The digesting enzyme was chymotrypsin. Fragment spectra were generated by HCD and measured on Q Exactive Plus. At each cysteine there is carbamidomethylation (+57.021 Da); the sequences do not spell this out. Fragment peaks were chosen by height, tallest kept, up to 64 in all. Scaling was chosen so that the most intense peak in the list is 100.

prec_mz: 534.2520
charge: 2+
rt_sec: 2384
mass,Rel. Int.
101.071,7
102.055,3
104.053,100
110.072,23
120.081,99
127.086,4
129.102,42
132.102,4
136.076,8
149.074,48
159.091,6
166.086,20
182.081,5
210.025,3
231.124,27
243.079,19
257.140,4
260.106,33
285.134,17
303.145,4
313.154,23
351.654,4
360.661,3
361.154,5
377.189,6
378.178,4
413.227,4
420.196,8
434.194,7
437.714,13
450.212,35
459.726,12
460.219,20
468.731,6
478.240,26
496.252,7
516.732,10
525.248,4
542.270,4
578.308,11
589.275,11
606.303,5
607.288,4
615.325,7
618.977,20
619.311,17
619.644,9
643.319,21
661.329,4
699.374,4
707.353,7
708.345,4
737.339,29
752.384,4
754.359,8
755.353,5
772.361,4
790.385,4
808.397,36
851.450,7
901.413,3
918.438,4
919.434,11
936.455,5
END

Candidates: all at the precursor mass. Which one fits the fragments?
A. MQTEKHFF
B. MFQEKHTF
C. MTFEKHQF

The answer is A. The counts of b and y ions that match are 12 for A, 4 for B and 3 for C.

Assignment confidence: 0.99
Annotated peaks: 166.09 = y1, 313.15 = y2, 450.21 = y3, 578.31 = y4, 707.35 = y5, 808.40 = y6, 936.46 = y7, 468.73 = y7++, 260.11 = b2, 361.15 = b3, 755.35 = b6, 378.18 = b6++, 790.39 = y6-H2O, 918.44 = y7-H2O, 919.43 = y7-NH3, 459.73 = y7-H2O++, 460.22 = y7-NH3++, 243.08 = b2-NH3, 737.34 = b6-H2O, 525.25 = precursor-H2O++, 257.14 = internal-HF-CO, 285.13 = internal-HF, 413.23 = internal-KHF, 496.25 = internal-TEKH, 542.27 = internal-EKHF, 101.07 = immonium Q, 102.06 = immonium E, 104.05 = immonium M, 110.07 = immonium H, 120.08 = immonium F